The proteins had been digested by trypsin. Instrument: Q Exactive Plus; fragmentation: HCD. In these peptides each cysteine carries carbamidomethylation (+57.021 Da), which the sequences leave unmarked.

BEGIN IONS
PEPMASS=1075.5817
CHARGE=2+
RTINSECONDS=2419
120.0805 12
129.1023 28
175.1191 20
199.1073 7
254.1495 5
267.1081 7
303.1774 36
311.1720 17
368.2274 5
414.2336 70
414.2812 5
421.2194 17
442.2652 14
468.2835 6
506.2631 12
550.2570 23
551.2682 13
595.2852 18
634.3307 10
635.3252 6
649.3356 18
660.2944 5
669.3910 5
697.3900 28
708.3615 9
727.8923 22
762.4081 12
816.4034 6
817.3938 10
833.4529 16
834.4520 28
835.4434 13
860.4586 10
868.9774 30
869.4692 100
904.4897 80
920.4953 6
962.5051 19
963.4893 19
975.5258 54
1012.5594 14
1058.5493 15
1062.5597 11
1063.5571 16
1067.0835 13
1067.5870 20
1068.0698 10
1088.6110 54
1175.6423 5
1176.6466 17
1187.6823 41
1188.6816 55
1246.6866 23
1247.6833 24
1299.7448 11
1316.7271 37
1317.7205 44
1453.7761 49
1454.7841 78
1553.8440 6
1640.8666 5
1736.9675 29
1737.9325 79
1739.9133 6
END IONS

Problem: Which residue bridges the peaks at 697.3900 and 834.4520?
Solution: Subtraction gives 137.0620, which matches the residue mass of histidine (H) (137.0589).

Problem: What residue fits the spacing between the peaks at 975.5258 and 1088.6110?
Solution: The gap equals 113.0852 and corresponds to leucine or isoleucine (L/I), which has a residue mass of 113.0841.

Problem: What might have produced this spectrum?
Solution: KVADPSVHEVLAPVIYEQR
Confidence: very high, 99%

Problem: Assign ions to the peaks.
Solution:
mz,ion
904.4897,y7
1454.7841,y12 iso1
414.2336,b4
1188.6816,y10 iso1
1088.6110,y9
975.5258,y8
1453.7761,y12
1317.7205,y11 iso1
1187.6823,y10
1316.7271,y11
303.1774,y2
868.9774,y15^2+
697.3900,b7
834.4520,b8
1247.6833,b12 iso1
1246.6866,b12
1067.5870,precursor-NH3^2+ iso1
175.1191,y1
963.4893,b9
649.3356,int. PSVHEV
595.2852,y4
421.2194,int. PSVH
1067.0835,precursor-NH3^2+
1062.5597,b10
860.4586,y15-NH3^2+
708.3615,y5
267.1081,int. HE
1175.6423,b11
669.3910,a7

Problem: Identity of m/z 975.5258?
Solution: m/z 975.5258 represents y8, namely the last 8 residues (APVIYEQR), charge 1+.